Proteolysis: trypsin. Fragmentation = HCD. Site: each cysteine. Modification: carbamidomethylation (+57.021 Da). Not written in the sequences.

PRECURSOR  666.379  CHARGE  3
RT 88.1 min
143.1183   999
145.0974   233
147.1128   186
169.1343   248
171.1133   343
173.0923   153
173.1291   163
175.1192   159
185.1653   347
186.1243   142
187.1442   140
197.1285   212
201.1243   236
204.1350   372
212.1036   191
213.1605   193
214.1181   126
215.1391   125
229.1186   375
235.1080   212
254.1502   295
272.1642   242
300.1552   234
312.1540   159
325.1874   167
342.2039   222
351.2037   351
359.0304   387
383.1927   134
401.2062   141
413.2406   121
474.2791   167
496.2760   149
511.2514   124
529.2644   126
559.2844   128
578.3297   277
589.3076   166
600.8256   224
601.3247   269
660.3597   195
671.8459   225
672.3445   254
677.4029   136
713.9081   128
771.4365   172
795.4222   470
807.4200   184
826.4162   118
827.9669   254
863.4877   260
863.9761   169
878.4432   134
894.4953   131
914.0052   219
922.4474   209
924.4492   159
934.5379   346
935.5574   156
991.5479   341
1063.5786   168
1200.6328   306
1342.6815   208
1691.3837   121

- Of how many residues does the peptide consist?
  Length: 19 residues.

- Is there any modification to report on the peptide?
  No modification to report.

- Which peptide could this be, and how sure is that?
  GLTALDLLHESGLVNLFGK (prob. 90%)

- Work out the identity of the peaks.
  147.1128 [y1 +K], 204.1350 [y2 +G], 351.2037 [y3 +F], 578.3297 [y5 +NL], 677.4029 [y6 +V], 1200.6328 [y11], 600.8256 [y11^2], 713.9081 [y13^2 +LL], 827.9669 [y15^2 +LD], 863.4877 [y16^2 +A], 914.0052 [y17^2 +T], 171.1133 [b2 +GL], 272.1642 [b3 +T], 934.5379 [b9], 1063.5786 [b10 +E], 186.1243 [y2-H2O], 254.1502 [b3-H2O], 325.1874 [b4-H2O], 143.1183 [a2], 660.3597 [precursor-H2O^3], 300.1552 [internal ALD], 342.2039 [internal LDL], 401.2062 [internal TALD], 413.2406 [internal ALDL], 601.3247 [y11^2 M+1]

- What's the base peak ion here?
  At m/z 143.1183 the ion is a2, which denotes the first 2 residues (GL), charge 1+, minus CO.

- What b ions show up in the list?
  b2, b3, b9 and b10.

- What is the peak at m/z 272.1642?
  The ion observed at m/z 272.1642 is b3. It represents the first 3 residues (GLT), charge 1+.